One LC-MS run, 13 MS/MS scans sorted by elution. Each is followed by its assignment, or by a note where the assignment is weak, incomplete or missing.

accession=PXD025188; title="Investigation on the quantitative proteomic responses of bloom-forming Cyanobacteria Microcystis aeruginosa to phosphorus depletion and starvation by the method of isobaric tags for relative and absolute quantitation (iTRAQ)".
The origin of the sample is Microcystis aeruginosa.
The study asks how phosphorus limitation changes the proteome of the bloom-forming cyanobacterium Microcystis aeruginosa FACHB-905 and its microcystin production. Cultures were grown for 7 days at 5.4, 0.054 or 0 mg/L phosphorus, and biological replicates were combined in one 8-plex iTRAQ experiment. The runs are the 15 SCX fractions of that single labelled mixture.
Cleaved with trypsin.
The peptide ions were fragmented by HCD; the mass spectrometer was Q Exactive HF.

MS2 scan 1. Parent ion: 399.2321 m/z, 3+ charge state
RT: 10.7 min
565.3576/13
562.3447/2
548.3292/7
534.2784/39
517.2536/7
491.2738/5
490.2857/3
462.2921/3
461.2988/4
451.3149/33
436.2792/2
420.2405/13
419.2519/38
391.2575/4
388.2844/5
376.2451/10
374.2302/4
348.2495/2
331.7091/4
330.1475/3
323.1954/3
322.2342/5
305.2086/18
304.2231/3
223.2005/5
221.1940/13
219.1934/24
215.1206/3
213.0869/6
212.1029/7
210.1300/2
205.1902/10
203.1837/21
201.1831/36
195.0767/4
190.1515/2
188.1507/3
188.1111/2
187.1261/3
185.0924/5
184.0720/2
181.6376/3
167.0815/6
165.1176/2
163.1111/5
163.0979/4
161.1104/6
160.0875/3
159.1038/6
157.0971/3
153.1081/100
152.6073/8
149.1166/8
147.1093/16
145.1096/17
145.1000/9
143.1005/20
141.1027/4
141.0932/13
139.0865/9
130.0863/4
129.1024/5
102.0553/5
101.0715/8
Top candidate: [+304.2054]-GGDGIVAFR
Est. probability: 45%
Competing matches: something unlisted, probability 55%
Fragment ions: 331.71 = y6²⁺; 419.25 = b2; 534.28 = b3; 323.20 = y6-NH3²⁺; 391.26 = a2

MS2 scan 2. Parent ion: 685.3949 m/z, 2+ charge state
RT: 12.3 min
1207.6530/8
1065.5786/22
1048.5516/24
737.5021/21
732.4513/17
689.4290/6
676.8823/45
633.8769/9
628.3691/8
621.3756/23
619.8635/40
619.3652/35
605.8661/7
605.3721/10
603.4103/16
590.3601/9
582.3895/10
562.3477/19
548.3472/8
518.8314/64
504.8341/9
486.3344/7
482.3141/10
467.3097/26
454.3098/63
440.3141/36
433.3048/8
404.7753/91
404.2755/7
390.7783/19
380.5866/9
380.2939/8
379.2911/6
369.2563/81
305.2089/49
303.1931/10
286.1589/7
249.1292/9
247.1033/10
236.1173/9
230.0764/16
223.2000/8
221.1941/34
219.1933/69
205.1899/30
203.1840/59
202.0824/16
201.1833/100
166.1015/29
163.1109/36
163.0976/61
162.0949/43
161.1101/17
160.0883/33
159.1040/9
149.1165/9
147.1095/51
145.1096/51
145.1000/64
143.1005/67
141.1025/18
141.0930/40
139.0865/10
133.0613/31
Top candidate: [+304.2054]-K[+304.2054]AVESNN
Est. probability: 90%
Competing matches: none found
Modified residues: an iTRAQ 8-plex tag on the N-terminus and an iTRAQ 8-plex tag on K1
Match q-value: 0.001
Protein match: Poly(3-hydroxyalkanoate) polymerase subunit PhaE (phaE, B0JWT9)
Fragment ions: 133.06 = y1; 247.10 = y2; 737.50 = b1; 518.83 = b4²⁺; 562.35 = b5²⁺; 619.37 = b6²⁺; 230.08 = y2-NH3; 676.88 = precursor-NH3²⁺; 305.21 = cleaved tag; 619.86 = b6²⁺ 13C

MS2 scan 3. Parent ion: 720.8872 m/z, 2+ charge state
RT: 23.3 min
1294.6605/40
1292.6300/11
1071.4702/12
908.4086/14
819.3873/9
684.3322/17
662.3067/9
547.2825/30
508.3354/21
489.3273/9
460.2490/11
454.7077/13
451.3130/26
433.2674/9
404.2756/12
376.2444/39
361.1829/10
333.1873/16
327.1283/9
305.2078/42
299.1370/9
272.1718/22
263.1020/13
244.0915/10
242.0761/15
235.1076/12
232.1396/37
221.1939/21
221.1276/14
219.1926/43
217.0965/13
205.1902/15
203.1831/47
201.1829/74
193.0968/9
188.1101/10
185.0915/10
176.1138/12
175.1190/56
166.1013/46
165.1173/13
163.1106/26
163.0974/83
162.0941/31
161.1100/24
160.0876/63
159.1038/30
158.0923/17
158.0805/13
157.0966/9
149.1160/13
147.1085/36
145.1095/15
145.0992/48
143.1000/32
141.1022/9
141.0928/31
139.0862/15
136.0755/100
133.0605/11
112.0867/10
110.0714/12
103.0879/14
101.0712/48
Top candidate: [+304.2054]-AFVAGATGETGR
Est. probability: 90%
Competing matches: none found
Modified residues: an iTRAQ 8-plex tag on the N-terminus
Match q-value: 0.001
Protein match: 3-beta hydroxysteroid dehydrogenase/isomerase (MAE_23570, B0JH27)
Fragment ions: 175.12 = y1; 232.14 = y2; 333.19 = y3; 819.39 = y9; 376.24 = b1; 158.09 = y1-NH3; 112.09 = imm. R-NH3

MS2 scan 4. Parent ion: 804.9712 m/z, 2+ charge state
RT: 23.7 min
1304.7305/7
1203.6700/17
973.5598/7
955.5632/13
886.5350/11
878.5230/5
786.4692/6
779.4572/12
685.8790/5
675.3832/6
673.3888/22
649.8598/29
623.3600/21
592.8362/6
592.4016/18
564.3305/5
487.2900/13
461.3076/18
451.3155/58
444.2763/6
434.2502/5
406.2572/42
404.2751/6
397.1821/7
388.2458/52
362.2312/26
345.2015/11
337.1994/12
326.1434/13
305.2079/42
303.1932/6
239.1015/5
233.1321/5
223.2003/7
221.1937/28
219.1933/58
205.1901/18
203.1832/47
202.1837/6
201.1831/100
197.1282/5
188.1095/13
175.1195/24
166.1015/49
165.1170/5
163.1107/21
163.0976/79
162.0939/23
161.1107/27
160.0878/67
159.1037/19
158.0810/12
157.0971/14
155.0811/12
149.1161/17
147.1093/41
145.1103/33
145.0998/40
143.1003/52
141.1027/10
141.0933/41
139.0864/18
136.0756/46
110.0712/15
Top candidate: [+304.2054]-TPVEVGVGDK[+304.2054]
Est. probability: 90%
Competing matches: none found
Modified residues: an iTRAQ 8-plex tag on the N-terminus and an iTRAQ 8-plex tag on K10
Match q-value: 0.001
Protein match: Co-chaperonin GroES (groES, B0JUI1)
Fragment ions: 451.32 = y1; 623.36 = y3; 779.46 = y5; 878.52 = y6; 1203.67 = y9; 406.26 = b1; 305.21 = cleaved tag

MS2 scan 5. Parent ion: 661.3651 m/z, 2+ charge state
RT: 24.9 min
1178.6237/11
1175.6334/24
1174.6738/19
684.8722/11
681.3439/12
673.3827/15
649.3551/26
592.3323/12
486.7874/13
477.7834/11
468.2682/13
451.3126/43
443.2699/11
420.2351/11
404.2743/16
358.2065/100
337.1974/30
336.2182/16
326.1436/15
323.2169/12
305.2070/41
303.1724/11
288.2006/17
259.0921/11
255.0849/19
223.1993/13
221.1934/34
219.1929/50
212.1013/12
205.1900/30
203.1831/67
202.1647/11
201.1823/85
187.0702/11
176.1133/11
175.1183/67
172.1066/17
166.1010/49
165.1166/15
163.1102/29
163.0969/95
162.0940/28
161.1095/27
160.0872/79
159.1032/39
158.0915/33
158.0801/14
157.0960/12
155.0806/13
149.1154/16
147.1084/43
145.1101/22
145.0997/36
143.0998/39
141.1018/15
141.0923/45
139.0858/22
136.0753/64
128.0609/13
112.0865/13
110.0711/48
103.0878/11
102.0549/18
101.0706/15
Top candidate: [+304.2054]-GESVEEIVR
Est. probability: 60%
Competing matches: something unlisted, probability 40%
Fragment ions: 175.12 = y1; 158.09 = y1-NH3; 102.05 = imm. E; 112.09 = imm. R-NH3

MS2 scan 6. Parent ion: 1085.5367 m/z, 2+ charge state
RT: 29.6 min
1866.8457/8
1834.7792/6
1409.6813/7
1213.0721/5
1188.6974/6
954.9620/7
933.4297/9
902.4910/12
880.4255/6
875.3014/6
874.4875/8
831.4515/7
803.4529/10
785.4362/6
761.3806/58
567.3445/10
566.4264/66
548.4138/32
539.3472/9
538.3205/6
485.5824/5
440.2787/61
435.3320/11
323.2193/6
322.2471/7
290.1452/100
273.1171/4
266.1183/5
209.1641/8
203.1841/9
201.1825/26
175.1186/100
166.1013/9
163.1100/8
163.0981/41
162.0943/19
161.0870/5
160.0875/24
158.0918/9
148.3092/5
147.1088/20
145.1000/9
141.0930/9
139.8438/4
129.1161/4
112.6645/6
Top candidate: [+304.2054]-YVTYATFSGDGSVLDDR
Est. probability: 90%
Competing matches: none found
Modified residues: an iTRAQ 8-plex tag on the N-terminus
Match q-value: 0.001
Protein match: Phycocyanin beta subunit (cpcB1, B0JHB5)
Fragment ions: 175.12 = y1; 290.15 = y2; 761.38 = y7; 933.43 = y9; 567.34 = b2; 831.45 = b4; 902.49 = b5; 1409.68 = b10; 158.09 = y1-NH3; 273.12 = y2-NH3; 440.28 = a1; 539.35 = a2

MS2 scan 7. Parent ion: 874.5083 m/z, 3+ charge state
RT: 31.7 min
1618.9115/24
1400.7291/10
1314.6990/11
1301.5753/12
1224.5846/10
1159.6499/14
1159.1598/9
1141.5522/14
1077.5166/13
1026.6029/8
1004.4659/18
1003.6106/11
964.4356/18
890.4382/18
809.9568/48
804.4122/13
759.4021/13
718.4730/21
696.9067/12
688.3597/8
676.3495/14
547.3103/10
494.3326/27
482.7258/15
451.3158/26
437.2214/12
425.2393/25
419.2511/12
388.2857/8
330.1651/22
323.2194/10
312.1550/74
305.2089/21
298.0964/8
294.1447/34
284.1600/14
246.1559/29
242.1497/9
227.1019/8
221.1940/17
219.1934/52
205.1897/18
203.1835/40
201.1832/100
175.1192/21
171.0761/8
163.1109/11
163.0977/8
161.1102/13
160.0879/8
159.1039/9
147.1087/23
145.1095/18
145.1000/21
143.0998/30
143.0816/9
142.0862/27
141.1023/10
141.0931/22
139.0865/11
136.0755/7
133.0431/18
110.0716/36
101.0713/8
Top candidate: [+42.0106]-VSTIQK[+304.2054]PEFEEIRPGIK[+304.2054]
Est. probability: 90%
Competing matches: none found
Modified residues: acetylation on the N-terminus, an iTRAQ 8-plex tag on K6 and an iTRAQ 8-plex tag on K17
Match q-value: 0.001
Protein match: Magnesium-protoporphyrin IX monomethyl ester [oxidative] cyclase (acsF, B0JQ22)
Fragment ions: 451.32 = y1; 718.47 = y4; 494.33 = y6²⁺; 696.91 = y9²⁺; 1618.91 = y11; 809.96 = y11²⁺; 142.09 = b1; 330.17 = b3; 1003.61 = b6; 312.16 = b3-H2O; 425.24 = b4-H2O; 101.07 = imm. Q

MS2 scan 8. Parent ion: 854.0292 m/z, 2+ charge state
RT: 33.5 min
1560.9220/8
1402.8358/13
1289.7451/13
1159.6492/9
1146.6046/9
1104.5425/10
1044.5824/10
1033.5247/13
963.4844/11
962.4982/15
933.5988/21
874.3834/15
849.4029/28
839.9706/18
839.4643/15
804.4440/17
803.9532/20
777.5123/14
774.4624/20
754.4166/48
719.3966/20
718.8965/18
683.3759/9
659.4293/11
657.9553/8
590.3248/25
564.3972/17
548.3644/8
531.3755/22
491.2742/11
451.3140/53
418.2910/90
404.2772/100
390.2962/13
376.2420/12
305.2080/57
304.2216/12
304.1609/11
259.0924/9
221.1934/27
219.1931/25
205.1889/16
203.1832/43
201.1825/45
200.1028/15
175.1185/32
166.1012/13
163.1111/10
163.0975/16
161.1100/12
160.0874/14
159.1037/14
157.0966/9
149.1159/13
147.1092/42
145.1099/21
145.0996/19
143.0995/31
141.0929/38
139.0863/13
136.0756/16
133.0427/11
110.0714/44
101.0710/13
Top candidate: [+304.2054]-LIQDGVNVLK[+304.2054]
Est. probability: 99%
Competing matches: none found
Modified residues: an iTRAQ 8-plex tag on the N-terminus and an iTRAQ 8-plex tag on K10
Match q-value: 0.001
Protein match: Porin type major outer membrane protein (MAE_06090, B0JPC0)
Fragment ions: 451.31 = y1; 564.40 = y2; 777.51 = y4; 933.60 = y6; 1289.75 = y9; 418.29 = b1; 531.38 = b2; 659.43 = b3; 774.46 = b4; 1044.58 = b7; 1159.65 = y8-NH3; 390.30 = a1; 101.07 = imm. Q; 305.21 = cleaved tag

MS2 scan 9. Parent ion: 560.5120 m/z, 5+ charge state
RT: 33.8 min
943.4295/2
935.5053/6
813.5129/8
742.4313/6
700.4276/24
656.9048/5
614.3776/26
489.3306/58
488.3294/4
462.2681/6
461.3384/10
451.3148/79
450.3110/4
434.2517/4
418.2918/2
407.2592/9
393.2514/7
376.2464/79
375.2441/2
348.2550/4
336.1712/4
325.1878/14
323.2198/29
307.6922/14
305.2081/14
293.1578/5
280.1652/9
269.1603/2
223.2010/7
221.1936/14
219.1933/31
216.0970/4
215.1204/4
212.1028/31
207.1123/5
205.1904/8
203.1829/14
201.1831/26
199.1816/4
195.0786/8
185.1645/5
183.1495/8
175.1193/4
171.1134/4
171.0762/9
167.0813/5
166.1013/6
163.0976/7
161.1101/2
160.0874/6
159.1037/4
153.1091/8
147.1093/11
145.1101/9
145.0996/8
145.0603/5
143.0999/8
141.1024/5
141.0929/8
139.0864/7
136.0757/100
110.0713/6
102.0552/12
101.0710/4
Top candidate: [+304.2054]-AIPNLLVMRPGDGTETSGAYK[+304.2054]
Est. probability: 90%
Competing matches: none found
Modified residues: an iTRAQ 8-plex tag on the N-terminus and an iTRAQ 8-plex tag on K21
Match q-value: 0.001
Protein match: Transketolase (MAE_14970, B0JUD1)
Fragment ions: 451.31 = y1; 614.38 = y2; 307.69 = y2²⁺; 742.43 = y4; 376.25 = b1; 489.33 = b2; 700.43 = b4; 813.51 = b5; 656.90 = b9²⁺; 348.26 = a1; 461.34 = a2; 145.06 = internal-SG; 212.10 = internal-PN; 216.10 = internal-SGA; 325.19 = internal-IPN; 102.06 = imm. E; 136.08 = imm. Y; 305.21 = cleaved tag

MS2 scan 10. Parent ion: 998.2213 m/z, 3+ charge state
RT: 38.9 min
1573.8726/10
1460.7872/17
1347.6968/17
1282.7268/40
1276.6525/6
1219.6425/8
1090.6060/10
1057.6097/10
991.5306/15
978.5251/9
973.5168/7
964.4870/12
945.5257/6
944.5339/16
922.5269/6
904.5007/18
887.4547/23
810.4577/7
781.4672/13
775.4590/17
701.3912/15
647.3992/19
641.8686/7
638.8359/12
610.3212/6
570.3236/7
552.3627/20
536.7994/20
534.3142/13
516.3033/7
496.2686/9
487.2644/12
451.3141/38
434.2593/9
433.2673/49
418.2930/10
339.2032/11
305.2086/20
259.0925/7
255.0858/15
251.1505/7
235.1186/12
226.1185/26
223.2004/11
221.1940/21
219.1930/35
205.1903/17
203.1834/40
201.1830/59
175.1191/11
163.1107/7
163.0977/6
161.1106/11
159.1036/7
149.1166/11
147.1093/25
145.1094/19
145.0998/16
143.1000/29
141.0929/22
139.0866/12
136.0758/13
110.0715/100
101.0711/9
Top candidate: [+304.2054]-QTLQESVEGALLHPQLYTQTK[+304.2054]
Est. probability: 99%
Competing matches: none found
Modified residues: an iTRAQ 8-plex tag on the N-terminus and an iTRAQ 8-plex tag on K21
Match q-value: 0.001
Protein match: Cell division protein (ftsH, B0JPM0)
Fragment ions: 451.31 = y1; 552.36 = y2; 781.47 = y4; 944.53 = y5; 1057.61 = y6; 1282.73 = y8; 641.87 = y8²⁺; 433.27 = b1; 534.31 = b2; 647.40 = b3; 775.46 = b4; 904.50 = b5; 991.53 = b6; 1090.61 = b7; 1219.64 = b8; 1276.65 = b9; 1347.70 = b10; 1460.79 = b11; 1573.87 = b12; 701.39 = y9-H2O²⁺; 516.30 = b2-H2O; 973.52 = b6-H2O; 226.12 = internal-PQ; 235.12 = internal-HP; 251.15 = internal-LH; 339.20 = internal-PQL; 101.07 = imm. Q; 110.07 = imm. H; 136.08 = imm. Y; 305.21 = cleaved tag

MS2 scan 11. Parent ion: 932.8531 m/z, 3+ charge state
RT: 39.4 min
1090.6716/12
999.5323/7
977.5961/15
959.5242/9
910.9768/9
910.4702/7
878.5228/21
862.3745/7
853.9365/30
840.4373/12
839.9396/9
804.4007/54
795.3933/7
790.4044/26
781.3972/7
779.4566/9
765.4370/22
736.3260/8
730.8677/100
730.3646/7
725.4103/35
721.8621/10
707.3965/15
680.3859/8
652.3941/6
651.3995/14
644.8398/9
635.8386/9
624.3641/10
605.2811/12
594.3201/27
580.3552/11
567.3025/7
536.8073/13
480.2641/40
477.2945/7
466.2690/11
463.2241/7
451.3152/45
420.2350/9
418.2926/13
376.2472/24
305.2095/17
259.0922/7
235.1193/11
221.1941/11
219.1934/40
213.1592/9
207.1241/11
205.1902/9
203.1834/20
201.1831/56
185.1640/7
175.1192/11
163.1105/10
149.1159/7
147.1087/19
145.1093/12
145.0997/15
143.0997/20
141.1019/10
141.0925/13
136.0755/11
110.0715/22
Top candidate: [+304.2054]-ATFTPHLDTGDFVIVINAEK[+304.2054]
Est. probability: 99%
Competing matches: none found
Modified residues: an iTRAQ 8-plex tag on the N-terminus and an iTRAQ 8-plex tag on K20
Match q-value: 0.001
Protein match: Large ribosomal subunit protein uL13 (rplM, B0JY35)
Fragment ions: 451.32 = y1; 580.36 = y2; 651.40 = y3; 765.44 = y4; 878.52 = y5; 977.60 = y6; 1090.67 = y7; 376.25 = b1; 477.29 = b2; 624.36 = b3; 725.41 = b4; 959.52 = b6; 480.26 = b6²⁺; 536.81 = b7²⁺; 594.32 = b8²⁺; 644.84 = b9²⁺; 730.87 = b11²⁺; 804.40 = b12²⁺; 853.94 = b13²⁺; 910.47 = b14²⁺; 707.40 = b4-H2O; 635.84 = b9-H2O²⁺; 721.86 = b11-H2O²⁺; 795.39 = b12-H2O²⁺; 185.16 = internal-VI-CO; 207.12 = internal-PH-CO; 213.16 = internal-VI; 235.12 = internal-PH; 110.07 = imm. H; 305.21 = cleaved tag; 910.98 = b14²⁺ 13C

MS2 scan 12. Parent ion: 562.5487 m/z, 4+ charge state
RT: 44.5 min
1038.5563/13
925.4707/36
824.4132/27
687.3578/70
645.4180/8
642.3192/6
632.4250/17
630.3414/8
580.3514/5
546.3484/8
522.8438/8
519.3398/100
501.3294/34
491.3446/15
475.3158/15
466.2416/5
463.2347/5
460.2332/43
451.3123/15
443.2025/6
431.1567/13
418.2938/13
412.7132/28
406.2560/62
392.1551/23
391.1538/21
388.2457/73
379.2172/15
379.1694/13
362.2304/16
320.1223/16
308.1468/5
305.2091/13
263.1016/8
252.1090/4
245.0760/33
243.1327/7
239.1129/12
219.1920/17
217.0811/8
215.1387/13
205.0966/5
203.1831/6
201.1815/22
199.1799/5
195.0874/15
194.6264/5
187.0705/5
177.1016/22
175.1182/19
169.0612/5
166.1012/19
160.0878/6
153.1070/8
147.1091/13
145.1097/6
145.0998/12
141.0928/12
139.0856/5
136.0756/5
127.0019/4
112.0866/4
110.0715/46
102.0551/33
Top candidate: [+304.2054]-TLIEGFDEITHGGLPMGR
Est. probability: 99%
Competing matches: none found
Modified residues: an iTRAQ 8-plex tag on the N-terminus
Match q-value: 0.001
Protein match: Circadian clock oscillator protein KaiC (kaiC, B0JLH3)
Fragment ions: 175.12 = y1; 460.23 = y4; 630.34 = y6; 687.36 = y7; 824.41 = y8; 412.71 = y8²⁺; 925.47 = y9; 463.23 = y9²⁺; 1038.56 = y10; 406.26 = b1; 519.34 = b2; 632.43 = b3; 443.20 = y4-NH3; 501.33 = b2-H2O; 491.34 = a2; 169.06 = internal-EG-H2O; 177.10 = internal-GF-CO; 187.07 = internal-EG; 195.09 = internal-HG; 205.10 = internal-GF; 215.14 = internal-IT; 217.08 = internal-DE-CO; 239.11 = internal-TH; 243.13 = internal-IE; 245.08 = internal-DE; 252.11 = internal-HGG; 263.10 = internal-FD; 320.12 = internal-GFD; 102.06 = imm. E; 110.07 = imm. H; 112.09 = imm. R-NH3; 305.21 = cleaved tag

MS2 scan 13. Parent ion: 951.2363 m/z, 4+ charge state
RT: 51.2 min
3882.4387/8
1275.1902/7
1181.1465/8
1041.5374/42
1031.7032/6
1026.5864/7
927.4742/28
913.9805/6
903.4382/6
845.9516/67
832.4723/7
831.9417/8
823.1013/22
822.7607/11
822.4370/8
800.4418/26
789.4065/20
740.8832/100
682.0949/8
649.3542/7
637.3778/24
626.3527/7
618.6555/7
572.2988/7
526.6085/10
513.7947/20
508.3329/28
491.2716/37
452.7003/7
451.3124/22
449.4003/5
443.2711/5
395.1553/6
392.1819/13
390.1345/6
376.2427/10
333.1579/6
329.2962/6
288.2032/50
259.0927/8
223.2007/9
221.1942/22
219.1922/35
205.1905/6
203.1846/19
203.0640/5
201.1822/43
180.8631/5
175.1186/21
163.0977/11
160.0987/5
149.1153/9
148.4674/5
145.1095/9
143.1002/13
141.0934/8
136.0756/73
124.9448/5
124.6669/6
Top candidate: [+304.2054]-C[+57.0215]K[+304.2054]EPGAGGDPLYLDVVNAFM[+15.9949]ENYEGK[+304.2054]
Est. probability: 90%
Competing matches: none found
Modified residues: an iTRAQ 8-plex tag on the N-terminus, carbamidomethylation on C1, an iTRAQ 8-plex tag on K2, oxidation on M20 and an iTRAQ 8-plex tag on K26
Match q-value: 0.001
Protein match: Pyruvate-flavodoxin oxidoreductase (MAE_38140, B0JPR2)
Fragment ions: 451.31 = y1; 508.33 = y2; 637.38 = y3; 800.44 = y4; 1026.59 = b3; 513.79 = b3²⁺; 626.35 = b6²⁺; 740.88 = b9²⁺; 789.41 = b10²⁺; 845.95 = b11²⁺; 927.47 = b12²⁺; 1041.54 = b14²⁺; 392.18 = internal-YLD; 136.08 = imm. Y